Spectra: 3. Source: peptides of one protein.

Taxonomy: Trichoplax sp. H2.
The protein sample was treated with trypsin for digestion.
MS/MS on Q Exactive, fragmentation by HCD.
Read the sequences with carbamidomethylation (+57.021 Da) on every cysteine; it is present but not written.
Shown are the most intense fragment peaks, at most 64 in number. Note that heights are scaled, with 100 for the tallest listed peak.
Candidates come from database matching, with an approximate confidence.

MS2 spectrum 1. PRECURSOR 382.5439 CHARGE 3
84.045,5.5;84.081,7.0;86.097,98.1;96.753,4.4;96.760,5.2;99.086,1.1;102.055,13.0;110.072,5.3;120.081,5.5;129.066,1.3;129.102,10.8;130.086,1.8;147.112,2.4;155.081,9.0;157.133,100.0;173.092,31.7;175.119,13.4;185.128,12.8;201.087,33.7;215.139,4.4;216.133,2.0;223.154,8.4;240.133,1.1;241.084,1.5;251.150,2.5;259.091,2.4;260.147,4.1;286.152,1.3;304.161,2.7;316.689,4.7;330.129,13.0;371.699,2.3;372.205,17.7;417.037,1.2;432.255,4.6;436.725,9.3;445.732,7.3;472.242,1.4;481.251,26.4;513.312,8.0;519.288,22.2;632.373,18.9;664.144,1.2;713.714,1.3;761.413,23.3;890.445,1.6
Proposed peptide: AIAEELSKER
Assignment confidence: 0.99
Interpreted peaks: 157.13 a(2), 86.10 Imm-L/I, 201.09 internal-AE, 173.09 internal-AE-28, 481.25 y(8)^2+, 761.41 y(6), 519.29 y(4), 632.37 y(5), 372.21 y(6)-18^2+, 175.12 y(1), 330.13 internal-AEE, 102.06 Imm-E, 185.13 b(2), 436.73 y(7)-18^2+, 445.73 y(7)^2+, 84.08 Imm-K-17, 84.05 Imm-E-18, 316.69 y(5)^2+, 432.26 y(3), 260.15 y(4)^2+, 304.16 y(2), 259.09 internal-EE, 216.13 internal-SK, 472.24 y(8)-18^2+, 286.15 y(2)-18

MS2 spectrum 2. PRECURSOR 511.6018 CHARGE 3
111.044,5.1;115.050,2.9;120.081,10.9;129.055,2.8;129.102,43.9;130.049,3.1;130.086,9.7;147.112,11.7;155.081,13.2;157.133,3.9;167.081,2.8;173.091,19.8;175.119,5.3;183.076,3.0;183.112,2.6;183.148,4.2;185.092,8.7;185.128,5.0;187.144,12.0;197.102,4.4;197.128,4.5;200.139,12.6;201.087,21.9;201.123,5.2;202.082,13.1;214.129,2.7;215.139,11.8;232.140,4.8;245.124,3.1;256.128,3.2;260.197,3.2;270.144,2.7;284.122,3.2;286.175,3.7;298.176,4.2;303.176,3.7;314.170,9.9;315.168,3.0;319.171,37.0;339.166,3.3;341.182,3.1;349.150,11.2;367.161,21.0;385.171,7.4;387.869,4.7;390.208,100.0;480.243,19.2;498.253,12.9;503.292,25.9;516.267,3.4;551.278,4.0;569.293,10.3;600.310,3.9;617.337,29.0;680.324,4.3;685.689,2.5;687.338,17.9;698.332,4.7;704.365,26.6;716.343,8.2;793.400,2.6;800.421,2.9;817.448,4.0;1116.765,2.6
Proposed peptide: EATTLAEISNLAGRS
Assignment confidence: 0.99
Interpreted peaks: 390.21 y(4), 319.17 y(3), 617.34 y(6), 704.37 y(7), 503.29 y(5), 201.09 b(2), 173.09 a(2), 687.34 y(7)-17, 202.08 internal-SN, 498.25 b(5)-18, 187.14 internal-TL-28, 215.14 internal-TL, 569.29 b(6)-18, 314.17 internal-LAE, 716.34 b(7), 385.17 b(4)-18, 201.12 internal-IS, 185.13 internal-LA, 698.33 b(7)-18, 197.13 internal-TL-18, 817.45 y(8), 600.31 y(6)-17, 157.13 internal-LA-28, 286.18 internal-TLA, 516.27 b(5), 284.12 b(3)-18, 245.12 y(2)-17, 183.08 b(2)-18, 800.42 y(8)-17, 214.13 internal-GR, 183.11 internal-IS-18

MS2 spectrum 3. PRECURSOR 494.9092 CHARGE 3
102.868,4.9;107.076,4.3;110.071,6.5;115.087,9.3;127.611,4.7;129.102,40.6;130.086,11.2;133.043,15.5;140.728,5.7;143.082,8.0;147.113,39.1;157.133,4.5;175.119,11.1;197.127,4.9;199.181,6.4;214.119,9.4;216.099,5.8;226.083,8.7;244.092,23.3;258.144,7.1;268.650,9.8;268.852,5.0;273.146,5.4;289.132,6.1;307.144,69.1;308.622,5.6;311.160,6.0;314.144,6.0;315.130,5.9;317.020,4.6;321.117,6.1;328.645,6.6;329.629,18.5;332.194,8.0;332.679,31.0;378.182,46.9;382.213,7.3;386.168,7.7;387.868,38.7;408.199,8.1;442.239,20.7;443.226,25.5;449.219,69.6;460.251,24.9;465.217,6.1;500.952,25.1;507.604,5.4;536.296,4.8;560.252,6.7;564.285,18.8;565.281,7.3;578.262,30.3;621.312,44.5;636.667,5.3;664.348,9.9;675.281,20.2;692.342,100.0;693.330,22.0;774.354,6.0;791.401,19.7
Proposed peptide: AAQHGVGAVNEAACK
Assignment confidence: 0.99
Interpreted peaks: 692.34 b(8), 449.22 y(4), 307.14 y(2), 378.18 y(3), 621.31 b(7), 129.10 y(1)-18, 147.11 y(1), 578.26 y(5), 244.09 internal-NE, 675.28 y(6)-17, 564.29 b(6), 133.04 Imm-C(cam), 130.09 y(1)-17, 214.12 internal-VN, 115.09 a(2), 226.08 internal-NE-18, 408.20 b(4), 143.08 b(2), 386.17 internal-NEAA, 560.25 y(5)-18, 110.07 Imm-H, 289.13 y(2)-18, 465.22 b(5), 774.35 y(7)-17, 311.16 b(7)^2+, 315.13 internal-NEA, 216.10 internal-NE-28, 536.30 a(6)

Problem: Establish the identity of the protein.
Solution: Hcy-binding domain-containing protein (TRIADDRAFT_63716, B3RR62, Trichoplax adhaerens).

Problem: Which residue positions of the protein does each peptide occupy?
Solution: AAQHGVGAVNEAACK (131-145), AIAEELSKER (349-358), EATTLAEISNLAGRS (427-441).

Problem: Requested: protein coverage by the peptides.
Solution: They cover 9% of the protein, 40 of its 441 residues.